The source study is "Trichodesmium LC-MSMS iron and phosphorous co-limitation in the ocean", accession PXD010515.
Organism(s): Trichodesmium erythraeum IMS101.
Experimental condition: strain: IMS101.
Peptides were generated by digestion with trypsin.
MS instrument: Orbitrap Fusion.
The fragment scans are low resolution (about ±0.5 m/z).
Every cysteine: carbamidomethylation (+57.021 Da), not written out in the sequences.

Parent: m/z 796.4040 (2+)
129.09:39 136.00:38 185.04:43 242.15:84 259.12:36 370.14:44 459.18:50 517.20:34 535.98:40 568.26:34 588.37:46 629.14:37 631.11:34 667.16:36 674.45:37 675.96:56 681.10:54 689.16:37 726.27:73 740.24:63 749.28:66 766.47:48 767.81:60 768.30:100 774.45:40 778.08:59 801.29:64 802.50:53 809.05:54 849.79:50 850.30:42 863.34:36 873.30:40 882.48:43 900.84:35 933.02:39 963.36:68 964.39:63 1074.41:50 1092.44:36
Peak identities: 749.28 (y(7)), 963.36 (y(9)), 675.96 (y(12)++), 129.09 (b(2)), 242.15 (b(3)), 370.14 (b(4)), 629.14 (b(6))
Peptide: AGLQMQTLTGDEISK
Confidence: 90%
Modifications: none; Molecular formula: C66H114N18O25S; Calculated mass: 1590.7923 Da; Precursor mass error: +0.7 ppm; Explained intensity: 20%; Bonds covered: 5 of 14; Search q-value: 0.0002; From protein: N-acetyltransferase (Tery_4569, Q10W29); Protein positions: 213-227; Species: Trichodesmium erythraeum; Observed mass: 1590.793 Da; Residues whose order the peaks leave open: A1-G2, M5-Q6, T7-L8, T9-K15